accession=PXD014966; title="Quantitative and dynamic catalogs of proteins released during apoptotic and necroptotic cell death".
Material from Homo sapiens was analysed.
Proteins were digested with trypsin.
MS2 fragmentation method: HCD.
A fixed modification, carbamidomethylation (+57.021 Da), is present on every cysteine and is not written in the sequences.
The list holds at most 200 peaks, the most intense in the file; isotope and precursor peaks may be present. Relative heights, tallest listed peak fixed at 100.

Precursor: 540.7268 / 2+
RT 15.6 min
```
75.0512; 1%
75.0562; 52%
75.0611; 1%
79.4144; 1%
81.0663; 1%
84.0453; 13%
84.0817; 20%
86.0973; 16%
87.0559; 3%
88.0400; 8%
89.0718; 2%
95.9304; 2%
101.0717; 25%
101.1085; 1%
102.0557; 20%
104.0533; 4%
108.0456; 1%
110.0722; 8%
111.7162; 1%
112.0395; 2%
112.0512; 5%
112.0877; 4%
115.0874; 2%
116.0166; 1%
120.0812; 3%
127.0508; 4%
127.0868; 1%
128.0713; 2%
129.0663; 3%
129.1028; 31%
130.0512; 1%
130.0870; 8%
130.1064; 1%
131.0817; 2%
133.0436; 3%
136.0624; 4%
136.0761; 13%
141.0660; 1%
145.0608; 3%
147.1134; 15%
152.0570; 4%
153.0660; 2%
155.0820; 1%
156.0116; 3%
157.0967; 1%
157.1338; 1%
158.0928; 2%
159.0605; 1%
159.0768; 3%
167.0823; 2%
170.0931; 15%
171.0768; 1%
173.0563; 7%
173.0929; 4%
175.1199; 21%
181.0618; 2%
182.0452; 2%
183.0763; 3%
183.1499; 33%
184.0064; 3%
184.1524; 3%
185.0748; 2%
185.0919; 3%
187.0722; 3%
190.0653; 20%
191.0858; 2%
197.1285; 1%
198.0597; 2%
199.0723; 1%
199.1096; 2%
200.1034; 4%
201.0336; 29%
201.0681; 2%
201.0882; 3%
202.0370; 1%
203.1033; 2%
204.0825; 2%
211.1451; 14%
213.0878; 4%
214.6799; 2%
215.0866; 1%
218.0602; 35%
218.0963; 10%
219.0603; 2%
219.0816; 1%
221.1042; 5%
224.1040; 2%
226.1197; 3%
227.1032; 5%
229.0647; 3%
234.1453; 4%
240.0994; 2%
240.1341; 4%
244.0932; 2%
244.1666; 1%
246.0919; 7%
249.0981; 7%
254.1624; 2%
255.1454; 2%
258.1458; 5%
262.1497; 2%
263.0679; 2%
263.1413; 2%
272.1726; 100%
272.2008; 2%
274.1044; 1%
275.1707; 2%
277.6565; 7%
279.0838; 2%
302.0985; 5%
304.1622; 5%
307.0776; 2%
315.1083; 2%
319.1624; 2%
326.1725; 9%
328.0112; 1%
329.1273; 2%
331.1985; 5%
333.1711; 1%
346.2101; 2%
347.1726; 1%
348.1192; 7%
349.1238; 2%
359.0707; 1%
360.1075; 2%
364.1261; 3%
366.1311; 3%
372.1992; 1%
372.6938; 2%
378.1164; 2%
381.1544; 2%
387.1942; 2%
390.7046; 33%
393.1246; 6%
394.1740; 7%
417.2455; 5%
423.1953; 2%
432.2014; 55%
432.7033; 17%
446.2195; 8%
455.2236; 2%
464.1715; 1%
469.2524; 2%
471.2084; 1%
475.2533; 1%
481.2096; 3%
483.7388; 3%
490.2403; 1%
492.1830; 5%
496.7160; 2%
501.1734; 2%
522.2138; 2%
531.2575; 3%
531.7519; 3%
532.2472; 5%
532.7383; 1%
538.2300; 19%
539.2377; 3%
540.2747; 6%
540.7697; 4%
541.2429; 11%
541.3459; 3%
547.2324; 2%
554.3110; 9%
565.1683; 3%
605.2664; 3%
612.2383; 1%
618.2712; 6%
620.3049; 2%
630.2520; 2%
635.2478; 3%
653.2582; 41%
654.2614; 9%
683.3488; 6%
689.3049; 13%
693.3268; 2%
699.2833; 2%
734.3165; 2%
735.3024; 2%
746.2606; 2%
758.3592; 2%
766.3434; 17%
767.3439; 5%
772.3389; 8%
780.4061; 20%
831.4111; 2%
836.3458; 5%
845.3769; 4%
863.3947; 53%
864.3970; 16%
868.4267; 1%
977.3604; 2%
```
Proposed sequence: GCPLN[Deamidated]GSCSK
P(correct): 99%
Mods: deamidation on N5 | Formula: C41H69N13O17S2 | Share of listed intensity explained: 33% | Backbone bonds with an ion: 8 of 9 | From protein: Zinc finger CCCH-type antiviral protein 1 (ZC3HAV1, Q7Z2W4) | Taxon: Homo sapiens | Order taken from the database: G1-C2
Assignments: 432.2014 [y8²⁺]; 863.3947 [y8]; 653.2582 [y6]; 218.0602 [b2]; 129.1028 [y1-H2O]; 84.0817 [immonium K-NH3]; 190.0653 [a2]; 538.2300 [y5]; 766.3434 [y7]; 432.7033 [y8²⁺ M+1]; 864.3970 [y8 M+1]; 86.0973 [immonium L/I]; 147.1134 [y1]; 654.2614 [y6 M+1]; 326.1725 [internal PLN[Deamidated]]; 130.0870 [y1-NH3]; 394.1740 [y3]; 767.3439 [y7 M+1]; 845.3769 [y8-H2O]; 234.1453 [y2]; 133.0436 [immonium C(cam)]; 481.2096 [y4]; 539.2377 [y5 M+1]; 635.2478 [y6-H2O]; 423.1953 [y8-H2O²⁺]; 130.1064 [y1-H2O M+1]; 101.1085 [immonium K]